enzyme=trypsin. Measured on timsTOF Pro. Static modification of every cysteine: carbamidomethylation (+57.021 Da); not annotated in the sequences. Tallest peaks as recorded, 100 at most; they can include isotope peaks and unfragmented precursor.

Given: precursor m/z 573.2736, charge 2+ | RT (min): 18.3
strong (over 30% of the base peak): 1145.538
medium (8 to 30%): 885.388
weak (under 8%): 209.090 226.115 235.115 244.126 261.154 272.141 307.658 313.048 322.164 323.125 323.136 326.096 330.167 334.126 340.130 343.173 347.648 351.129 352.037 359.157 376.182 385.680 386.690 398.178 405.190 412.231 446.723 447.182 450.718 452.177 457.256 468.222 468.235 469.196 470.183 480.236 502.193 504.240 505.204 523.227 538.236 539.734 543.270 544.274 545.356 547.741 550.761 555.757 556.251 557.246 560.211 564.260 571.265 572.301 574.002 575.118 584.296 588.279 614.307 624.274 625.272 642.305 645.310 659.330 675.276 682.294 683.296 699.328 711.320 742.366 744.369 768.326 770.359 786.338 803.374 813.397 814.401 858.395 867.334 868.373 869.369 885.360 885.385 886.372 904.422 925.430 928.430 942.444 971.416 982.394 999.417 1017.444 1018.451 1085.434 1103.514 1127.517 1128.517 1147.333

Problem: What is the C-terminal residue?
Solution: Lysine, symbol K.

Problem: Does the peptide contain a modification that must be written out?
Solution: None to report.

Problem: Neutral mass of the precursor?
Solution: 1144.533 Da, where the mass equals 2 times (m/z − 1.00728).

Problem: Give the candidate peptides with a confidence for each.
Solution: GERPMAQDNK (confidence 99%)

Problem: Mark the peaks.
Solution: 261.15 y2 +NK, 376.18 y3 +D, 504.24 y4 +Q, 803.37 y7 +PMA, 480.24 y8^2+ +R, 343.17 b3 +GER, 571.27 b5 +PM, 642.31 b6 +A, 770.36 b7 +Q, 385.68 b7^2+, 885.39 b8 +D, 999.42 b9 +N, 244.13 y2-17, 359.16 y3-17, 786.34 y7-17, 942.44 y8-17, 982.39 b9-17, 543.27 a5, 614.31 a6, 742.37 a7, 564.26 precursor-18^2+, 1145.54 precursor, 544.27 a5 iso1

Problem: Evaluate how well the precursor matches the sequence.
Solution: That is an error of +2.7 ppm, since the calculated m/z is 573.2720.